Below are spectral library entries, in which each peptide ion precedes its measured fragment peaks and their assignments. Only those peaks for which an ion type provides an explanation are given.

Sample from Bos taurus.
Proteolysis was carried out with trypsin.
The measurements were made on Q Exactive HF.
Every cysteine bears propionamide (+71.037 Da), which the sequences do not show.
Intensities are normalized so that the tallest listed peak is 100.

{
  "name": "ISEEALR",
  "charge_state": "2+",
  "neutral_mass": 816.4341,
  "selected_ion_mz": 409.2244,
  "msms": [[86.097,100,"immonium L/I"],[102.055,2,"immonium E"],[173.128,13,"a2"],[175.119,6,"y1"],[183.112,2,"b2-H2O"],[189.088,2,"internal SE-CO"],[201.123,10,"b2"],[217.082,2,"internal SE"],[271.176,1,"y2-NH3"],[288.203,1,"y2"],[359.240,6,"y3"],[417.163,1,"internal SEEA"],[488.283,8,"y4"],[599.313,2,"y5-H2O"],[617.324,16,"y5"],[686.347,2,"y6-H2O"],[704.356,26,"y6"]]
}
Est. probability: 99%

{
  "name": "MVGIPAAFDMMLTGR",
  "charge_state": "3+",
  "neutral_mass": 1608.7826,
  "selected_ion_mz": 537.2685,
  "msms": [[120.081,100,"immonium F"],[141.102,9,"internal PA-CO"],[169.097,16,"internal PA"],[175.119,11,"y1"],[203.121,22,"a2"],[231.116,14,"b2"],[232.140,12,"y2"],[240.134,16,"internal PAA"],[263.102,9,"internal FD"],[288.137,23,"b3"],[333.189,28,"y3"],[373.227,14,"a4"],[401.222,9,"b4"],[446.272,53,"y4"],[502.227,22,"internal PAAFD"],[569.307,6,"b6"],[577.310,41,"y5"],[640.345,6,"b7"],[708.349,28,"y6"],[823.376,28,"y7"],[970.446,7,"y8"],[1041.482,8,"y9"]]
}
Est. probability: 99%

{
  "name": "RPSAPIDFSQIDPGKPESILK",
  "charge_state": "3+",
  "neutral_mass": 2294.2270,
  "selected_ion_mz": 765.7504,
  "msms": [[216.099,11,"internal SQ"],[242.188,10,"y2-H2O"],[260.197,20,"y2"],[283.176,21,"internal PGK"],[369.200,20,"b7^2+"],[412.230,17,"b4"],[442.735,15,"b8^2+"],[477.244,16,"b9-H2O^2+"],[484.792,97,"y9^2+"],[486.252,15,"b9^2+"],[541.278,12,"b10-H2O^2+"],[542.304,12,"y10^2+"],[606.821,9,"b11^2+"],[622.367,20,"b6"],[686.407,65,"y6"],[737.393,69,"b7"],[760.077,13,"prec-NH3^3+"],[871.525,9,"y8"],[884.465,26,"b8"],[968.577,100,"y9"],[971.491,18,"b9"],[1083.612,37,"y10"],[1099.552,52,"b10"],[1184.644,13,"a11"],[1196.677,16,"y11"],[1212.640,15,"b11"],[1327.664,76,"b12"]]
}
Est. probability: 99%

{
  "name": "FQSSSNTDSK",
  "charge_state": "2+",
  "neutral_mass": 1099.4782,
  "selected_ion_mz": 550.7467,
  "msms": [[84.081,12,"immonium K-NH3"],[120.081,100,"immonium F"],[129.102,16,"y1-H2O"],[147.113,12,"y1"],[216.097,7,"internal QS"],[234.144,20,"y2"],[248.139,5,"a2"],[259.108,18,"b2-NH3"],[276.135,28,"b2"],[349.173,6,"y3"],[468.203,9,"y9-H2O^2+"],[564.256,5,"y5"],[651.290,14,"y6"],[738.324,15,"y7"],[825.355,62,"y8"]]
}
Est. probability: 99%